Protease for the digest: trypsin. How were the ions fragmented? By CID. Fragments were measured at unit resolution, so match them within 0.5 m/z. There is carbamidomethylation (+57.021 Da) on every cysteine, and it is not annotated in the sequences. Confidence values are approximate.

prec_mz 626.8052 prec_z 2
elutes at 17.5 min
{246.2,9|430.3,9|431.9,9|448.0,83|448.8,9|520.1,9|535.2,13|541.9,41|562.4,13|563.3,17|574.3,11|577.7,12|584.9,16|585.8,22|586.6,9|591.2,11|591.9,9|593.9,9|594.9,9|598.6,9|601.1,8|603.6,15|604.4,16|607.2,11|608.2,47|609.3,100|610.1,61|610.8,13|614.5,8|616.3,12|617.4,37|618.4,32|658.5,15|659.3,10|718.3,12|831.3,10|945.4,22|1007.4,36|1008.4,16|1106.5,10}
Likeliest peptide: GIHNLNEDNAR
Estimated confidence: 98%
PTMs: none
Calculated monoisotopic mass: 1251.5956 Da
Error: +0.2 ppm
Matched intensity: 24%
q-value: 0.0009
Measured neutral mass: 1251.596 Da
Order not shown by the fragments: G1-I2, N6-N9, A10-R11
Ion assignments: 246.2 [y2] | 535.2 [b5] | 541.9 [y9++] | 617.4 [p-H2O++] | 718.3 [y6] | 831.3 [y7] | 945.4 [y8] | 1007.4 [b9] | 1008.4 [b9 13C]